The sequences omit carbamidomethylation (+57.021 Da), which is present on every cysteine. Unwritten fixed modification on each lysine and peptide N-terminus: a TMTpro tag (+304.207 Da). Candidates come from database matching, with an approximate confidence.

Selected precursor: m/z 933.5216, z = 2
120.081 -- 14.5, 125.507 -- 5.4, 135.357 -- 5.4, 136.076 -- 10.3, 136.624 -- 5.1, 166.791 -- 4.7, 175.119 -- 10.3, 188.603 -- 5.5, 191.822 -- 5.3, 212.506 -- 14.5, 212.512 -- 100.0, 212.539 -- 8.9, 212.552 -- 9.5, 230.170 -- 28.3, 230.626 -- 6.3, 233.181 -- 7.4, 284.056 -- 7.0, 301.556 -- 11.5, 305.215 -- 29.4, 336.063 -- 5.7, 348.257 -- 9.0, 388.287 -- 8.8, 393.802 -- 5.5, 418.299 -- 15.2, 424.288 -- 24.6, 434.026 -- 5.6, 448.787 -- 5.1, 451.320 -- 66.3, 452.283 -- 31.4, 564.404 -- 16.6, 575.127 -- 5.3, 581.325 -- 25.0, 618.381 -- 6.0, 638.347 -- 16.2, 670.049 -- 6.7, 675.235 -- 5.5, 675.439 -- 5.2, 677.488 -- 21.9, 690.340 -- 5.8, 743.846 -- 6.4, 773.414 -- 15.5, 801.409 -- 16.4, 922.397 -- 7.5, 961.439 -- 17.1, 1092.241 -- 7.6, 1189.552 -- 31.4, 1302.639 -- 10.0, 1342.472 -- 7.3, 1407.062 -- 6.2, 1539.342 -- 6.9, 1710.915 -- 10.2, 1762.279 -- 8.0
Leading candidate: FEGYCIDLLK
Match confidence: 0.85
Alternative assignments: FEGYCLDLLK - 0.10
Modified residues: only the fixed ones | Theoretical neutral mass: 1865.0254 Da | Bonds covered: 8 of 9 | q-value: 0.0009 | Precursor neutral mass: 1865.029 Da | Stretches of unproven order: I6-D7
Fragment ions, assuming the first:
y1+: 451.320
y2+: 564.404
y3+: 677.488
b1+: 452.283
b2+: 581.325
b3+: 638.347
b4+: 801.409
b5+: 961.439
b7+: 1189.552
b8+: 1302.639
a1+: 424.288
a4+: 773.414
F immonium: 120.081
Y immonium: 136.076
tag ion: 305.215

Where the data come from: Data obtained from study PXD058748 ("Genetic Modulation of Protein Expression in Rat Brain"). Species sampled: Rattus norvegicus. Sample details: material: whole brain. The peptides result from digestion with trypsin. Acquisition details: instrument Orbitrap Fusion, fragmentation HCD.